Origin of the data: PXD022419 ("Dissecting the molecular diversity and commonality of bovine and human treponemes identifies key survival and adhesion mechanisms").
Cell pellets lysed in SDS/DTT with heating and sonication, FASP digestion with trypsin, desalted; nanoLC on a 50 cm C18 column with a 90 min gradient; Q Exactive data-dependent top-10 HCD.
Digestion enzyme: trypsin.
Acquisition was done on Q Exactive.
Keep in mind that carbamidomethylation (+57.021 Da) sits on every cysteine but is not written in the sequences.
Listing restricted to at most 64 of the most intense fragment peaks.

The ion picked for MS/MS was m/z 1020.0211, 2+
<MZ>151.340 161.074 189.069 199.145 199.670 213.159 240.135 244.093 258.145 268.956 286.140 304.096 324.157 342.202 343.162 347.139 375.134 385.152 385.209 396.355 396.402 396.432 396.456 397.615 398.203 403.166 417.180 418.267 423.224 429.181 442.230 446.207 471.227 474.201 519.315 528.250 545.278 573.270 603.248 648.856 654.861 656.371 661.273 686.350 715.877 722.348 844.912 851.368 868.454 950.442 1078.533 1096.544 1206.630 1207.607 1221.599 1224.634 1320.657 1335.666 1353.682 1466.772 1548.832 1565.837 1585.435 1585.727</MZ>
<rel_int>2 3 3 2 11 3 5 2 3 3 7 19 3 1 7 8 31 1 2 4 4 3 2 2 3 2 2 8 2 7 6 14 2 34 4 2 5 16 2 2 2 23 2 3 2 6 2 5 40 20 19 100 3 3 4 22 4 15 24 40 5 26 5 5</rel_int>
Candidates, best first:
1. GMDAVVIEKPMPDHTTAVK, 0.99
Mods: none
Calculated mass: 2038.0227 Da
Precursor mass error: +2.4 ppm
Bonds covered: 12 of 18
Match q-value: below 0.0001
Ions assigned:
ion	m/z
y4	418.267
y5	519.315
y6	656.371
y8	868.454
y10	1096.544
y11	1224.634
y12	1353.682
y13	1466.772
y14	1565.837
b2	189.069
b3	304.096
b4	375.134
b5	474.201
b6	573.270
b7	686.350
y10-H2O	1078.533
y11-H2O	1206.630
y11-NH3	1207.607
y12-H2O	1335.666
a2	161.074
a4	347.139
a5	446.207
a6	545.278
internal VV	199.145
internal VI	213.159
internal EK-H2O	240.135
internal EK	258.145
internal DAV	286.140
internal VIE	342.202
internal DAVV	385.209
internal MDAV	417.180